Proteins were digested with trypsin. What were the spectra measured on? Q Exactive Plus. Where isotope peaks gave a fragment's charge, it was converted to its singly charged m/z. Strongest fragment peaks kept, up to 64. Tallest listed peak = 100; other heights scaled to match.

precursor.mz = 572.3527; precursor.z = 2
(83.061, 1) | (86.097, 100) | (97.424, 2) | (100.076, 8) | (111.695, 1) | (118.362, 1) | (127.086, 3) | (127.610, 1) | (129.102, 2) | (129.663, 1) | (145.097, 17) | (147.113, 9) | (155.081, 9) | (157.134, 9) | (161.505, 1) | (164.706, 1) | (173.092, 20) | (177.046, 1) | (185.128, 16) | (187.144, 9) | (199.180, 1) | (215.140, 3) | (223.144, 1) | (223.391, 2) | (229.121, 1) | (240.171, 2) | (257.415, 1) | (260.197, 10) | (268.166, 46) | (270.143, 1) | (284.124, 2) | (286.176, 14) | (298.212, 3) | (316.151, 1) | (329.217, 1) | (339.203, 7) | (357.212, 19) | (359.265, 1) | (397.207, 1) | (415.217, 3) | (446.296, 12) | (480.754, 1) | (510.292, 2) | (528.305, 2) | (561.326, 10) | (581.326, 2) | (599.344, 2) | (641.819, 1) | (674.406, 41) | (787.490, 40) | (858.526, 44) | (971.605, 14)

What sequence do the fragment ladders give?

The precursor ion at m/z 572.3527 carries charge 2+, so its neutral mass is 1142.691 Da.

Take water plus a proton (19.018) as the start and read the y series from the C-terminus:
y1 147.113: +128.095 = K
y2 260.197: +113.084 = L/I
y3 359.265: +99.068 = V
y4 446.296: +87.031 = S
y5 561.326: +115.030 = D
y6 674.406: +113.080 = L/I
y7 787.490: +113.084 = L/I
y8 858.526: +71.036 = A
y9 971.605: +113.079 = L/I
End of the y ladder to MH+: 172.09 = a mass that would fit A + T

b ions: N-terminus first, starting mass one proton (1.007):
b2 173.092: +172.085 = a mass that would fit A + T
b3 286.176: +113.084 = L/I
b4 357.212: +71.036 = A

That gives <gap 172.085>LALLDSVLK; these steps do not settle the rest. Any L could be I.

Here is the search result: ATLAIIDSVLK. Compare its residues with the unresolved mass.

The gap of 172.085 is AT, calculated 172.085.
Calculated mass 1142.691 Da; observed 1142.691 Da.

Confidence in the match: 99%
Peak labels:
86.097	immonium L/I
268.166	b3-H2O
858.526	y8
674.406	y6
787.490	y7
173.092	b2
357.212	b4
145.097	a2
185.128	int(LA)
971.605	y9
286.176	b3
446.296	y4
561.326	y5
260.197	y2
147.113	y1
157.134	int(LA-CO)
187.144	int(TL-CO)
155.081	b2-H2O
339.203	b4-H2O
298.212	int(LAI)
415.217	int(IDSV)
215.140	int(TL)
129.102	y1-H2O
329.217	a4
359.265	y3
316.151	int(IDS)